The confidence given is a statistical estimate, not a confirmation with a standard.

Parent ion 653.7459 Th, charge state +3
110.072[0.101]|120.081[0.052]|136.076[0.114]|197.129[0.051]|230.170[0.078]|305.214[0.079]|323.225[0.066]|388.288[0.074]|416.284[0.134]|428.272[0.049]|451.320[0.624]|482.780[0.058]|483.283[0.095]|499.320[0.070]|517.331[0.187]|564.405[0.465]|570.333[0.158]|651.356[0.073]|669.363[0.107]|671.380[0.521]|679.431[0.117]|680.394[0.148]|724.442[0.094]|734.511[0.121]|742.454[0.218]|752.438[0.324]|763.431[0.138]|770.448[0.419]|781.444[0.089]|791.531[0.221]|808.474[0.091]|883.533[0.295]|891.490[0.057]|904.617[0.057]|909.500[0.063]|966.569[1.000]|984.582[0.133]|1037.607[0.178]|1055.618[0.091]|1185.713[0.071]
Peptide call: (+304.21)-HGATVLTALGGILK(+304.21), secure, 99%
Molecular formula: C77[13C]14H157N19[15N]4O23
Theoretical neutral mass: 1958.2174 Da
Mass error: -0.8 ppm
Bond coverage: 10 of 13
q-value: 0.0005
From protein: Myoglobin (MB, P02144)
Location: 65-78
Species: Homo sapiens
Measured neutral mass: 1958.216 Da
Assigned peaks: 451.320 -> y1, 564.405 -> y2, 734.511 -> y4, 791.531 -> y5, 904.617 -> y6, 570.333 -> b3, 671.380 -> b4, 770.448 -> b5, 883.533 -> b6, 984.582 -> b7, 1055.618 -> b8, 752.438 -> b5-H2O, 966.569 -> b7-H2O, 1037.607 -> b8-H2O, 742.454 -> a5, 110.072 -> imm H, 305.214 -> tag ion

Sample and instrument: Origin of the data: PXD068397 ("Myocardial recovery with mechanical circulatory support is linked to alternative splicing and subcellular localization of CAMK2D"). The sample was obtained from Homo sapiens. Cleaved with trypsin. Acquired on Q Exactive HF-X. Fragments with a clear isotope pattern were recalculated as singly charged ions.